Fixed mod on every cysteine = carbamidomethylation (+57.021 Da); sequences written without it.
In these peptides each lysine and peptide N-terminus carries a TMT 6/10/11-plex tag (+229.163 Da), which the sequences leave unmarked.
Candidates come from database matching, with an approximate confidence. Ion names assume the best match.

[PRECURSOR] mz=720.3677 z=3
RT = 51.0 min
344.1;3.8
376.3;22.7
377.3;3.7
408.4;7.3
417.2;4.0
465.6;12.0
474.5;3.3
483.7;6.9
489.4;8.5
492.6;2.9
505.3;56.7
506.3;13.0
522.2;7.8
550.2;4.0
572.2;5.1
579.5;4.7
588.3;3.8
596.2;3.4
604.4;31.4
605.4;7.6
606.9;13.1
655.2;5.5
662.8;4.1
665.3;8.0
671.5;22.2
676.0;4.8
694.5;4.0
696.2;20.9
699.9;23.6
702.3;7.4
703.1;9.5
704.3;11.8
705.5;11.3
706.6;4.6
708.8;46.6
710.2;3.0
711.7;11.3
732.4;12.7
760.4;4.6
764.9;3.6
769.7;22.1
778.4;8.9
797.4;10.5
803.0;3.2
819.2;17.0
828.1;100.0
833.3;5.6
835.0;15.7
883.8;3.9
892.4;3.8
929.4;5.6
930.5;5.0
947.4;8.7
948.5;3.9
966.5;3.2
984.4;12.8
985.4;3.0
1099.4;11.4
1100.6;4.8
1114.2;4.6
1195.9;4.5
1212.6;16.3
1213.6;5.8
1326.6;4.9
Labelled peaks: y1 = 376.3, y1 iso1 = 377.3, b7-H2O^2+ = 483.7, b7^2+ = 492.6, y2 = 505.3, y2 iso1 = 506.3, b8^2+ = 550.2, y8^2+ = 588.3, y3 = 604.4, y3 iso1 = 605.4, b9^2+ = 606.9, b11-H3PO4^2+ or b4-H2O = 665.3, y4 = 732.4, b12^2+ = 778.4, b13^2+ = 828.1, b14^2+ = 892.4, y6-H2O = 929.4, y6 = 947.4, y6 iso1 = 948.5, b7-H2O = 966.5, b7 = 984.4, b7 iso1 = 985.4, b8 = 1099.4, b8 iso1 = 1100.6, b9 = 1212.6, b9 iso1 = 1213.6, b10 = 1326.6
Best hit: SQAS(ph)TTVDINTQVEK [tentative, 50%] / S(ph)QASTTVDINTQVEK [doubtful, 35%] / SQASTT(ph)VDINTQVEK [doubtful, 10%] / SQAST(ph)TVDINTQVEK [doubtful, 5%]
Localization is not certain.

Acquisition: The sample derives from Homo sapiens. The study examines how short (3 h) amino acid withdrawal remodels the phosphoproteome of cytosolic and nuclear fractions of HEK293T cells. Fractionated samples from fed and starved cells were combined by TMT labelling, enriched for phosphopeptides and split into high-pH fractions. The protease used was trypsin. MS/MS on Orbitrap Fusion Lumos, fragmentation by CID. MS2 resolution: low (0.5 m/z tolerance).